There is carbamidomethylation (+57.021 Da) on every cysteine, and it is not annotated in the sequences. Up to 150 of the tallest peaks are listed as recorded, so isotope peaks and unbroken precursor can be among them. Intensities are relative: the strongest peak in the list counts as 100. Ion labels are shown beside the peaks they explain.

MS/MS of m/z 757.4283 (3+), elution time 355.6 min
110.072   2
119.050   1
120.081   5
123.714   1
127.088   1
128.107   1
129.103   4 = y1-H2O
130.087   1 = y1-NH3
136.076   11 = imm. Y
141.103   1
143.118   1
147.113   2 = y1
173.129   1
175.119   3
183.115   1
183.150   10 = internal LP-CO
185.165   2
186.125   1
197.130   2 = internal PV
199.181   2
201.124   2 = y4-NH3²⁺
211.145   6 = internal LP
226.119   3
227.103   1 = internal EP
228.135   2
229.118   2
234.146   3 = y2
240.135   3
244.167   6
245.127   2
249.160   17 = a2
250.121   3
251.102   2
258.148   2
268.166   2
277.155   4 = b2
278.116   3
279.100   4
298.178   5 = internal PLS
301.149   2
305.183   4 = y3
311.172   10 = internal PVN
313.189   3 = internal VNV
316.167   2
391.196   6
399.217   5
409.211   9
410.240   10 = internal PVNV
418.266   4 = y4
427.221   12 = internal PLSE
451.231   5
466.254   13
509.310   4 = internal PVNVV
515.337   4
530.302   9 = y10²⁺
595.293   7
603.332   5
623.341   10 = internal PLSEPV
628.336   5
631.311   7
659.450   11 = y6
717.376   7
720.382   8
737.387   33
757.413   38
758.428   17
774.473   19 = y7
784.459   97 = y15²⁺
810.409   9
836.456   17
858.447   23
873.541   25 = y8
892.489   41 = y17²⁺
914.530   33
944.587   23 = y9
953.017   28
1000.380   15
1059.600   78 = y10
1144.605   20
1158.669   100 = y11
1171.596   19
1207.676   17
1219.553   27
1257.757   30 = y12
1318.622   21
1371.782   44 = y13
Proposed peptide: YLPLSEPVNVVDAVDKLIASK, 0.99
PTMs: none | Chemical formula: C104H172N24O32 | Error: +2.7 ppm | Explained intensity: 57% | Cleavages seen: 15 of 20 | Order taken from the database: Y1-L2, P3-L4, S5-E6, P7-V8, K16-L17

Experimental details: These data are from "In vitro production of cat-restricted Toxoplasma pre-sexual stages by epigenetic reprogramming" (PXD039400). Organisms in this study: Homo sapiens and Toxoplasma gondii RH. Sample details: strain: RH AP2XII-1 mAID / AP2XI-2 mAID; material: infected human foreskin fibroblast cells; genotype: AP2XII-1 and AP2XI-2 conditional double knockdown (auxin-inducible degron); treatment: indole-3-acetic acid (AP2 depletion); time: 48 h; medium: DMEM with 10% fetal bovine serum. Protease: trypsin. Which instrument? Q Exactive HF.